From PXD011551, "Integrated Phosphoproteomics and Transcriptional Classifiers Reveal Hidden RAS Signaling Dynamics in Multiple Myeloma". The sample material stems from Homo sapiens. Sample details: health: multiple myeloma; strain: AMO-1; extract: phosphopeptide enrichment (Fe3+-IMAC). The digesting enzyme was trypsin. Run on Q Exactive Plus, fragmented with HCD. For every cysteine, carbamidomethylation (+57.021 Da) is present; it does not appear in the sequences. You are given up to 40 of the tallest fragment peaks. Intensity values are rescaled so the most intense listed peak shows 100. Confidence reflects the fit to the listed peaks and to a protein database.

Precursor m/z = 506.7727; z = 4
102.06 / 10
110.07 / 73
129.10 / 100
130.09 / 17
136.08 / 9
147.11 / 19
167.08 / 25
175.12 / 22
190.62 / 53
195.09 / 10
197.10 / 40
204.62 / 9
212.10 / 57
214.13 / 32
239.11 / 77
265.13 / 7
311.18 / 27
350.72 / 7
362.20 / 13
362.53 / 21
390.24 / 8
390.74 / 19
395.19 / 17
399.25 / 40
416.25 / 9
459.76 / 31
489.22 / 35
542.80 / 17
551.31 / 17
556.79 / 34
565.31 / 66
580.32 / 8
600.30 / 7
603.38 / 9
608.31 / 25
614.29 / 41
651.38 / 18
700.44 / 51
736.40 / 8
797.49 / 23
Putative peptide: GRPPAEKLS(ph)PNPPNLTKK (confident, 99%)
Mods: phosphorylation on S9
Calculated mass: 2023.0616 Da
Intensity explained: 60%
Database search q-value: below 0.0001
From protein: SWI/SNF-related matrix-associated actin-dependent regulator of chromatin subfamily A member 4 (SMARCA4, P51532)
Organism: Homo sapiens
Stretches of unproven order: G1-R2, A5-E6, K7-N11, N14-K17
Peak assignments: imm E 102.06, y1-H2O+ 129.10, y1-NH3+ 130.09, y1+ 147.11, b2-NH3+ 197.10, b4++ 204.62, PN internal 212.10, b2+ 214.13, b3+ 311.18, y6++ 350.72, y7-H2O++ 390.24, PPAE internal 395.19, y7++ 399.25, b8-H2O++ 416.25, b9-H3PO4++ 459.76, b11-H3PO4++ 565.31, a6+ 580.32, y5+ 603.38, b6+ 608.31, b11++ 614.29, PPNLTK internal 651.38, y6+ 700.44, y7+ 797.49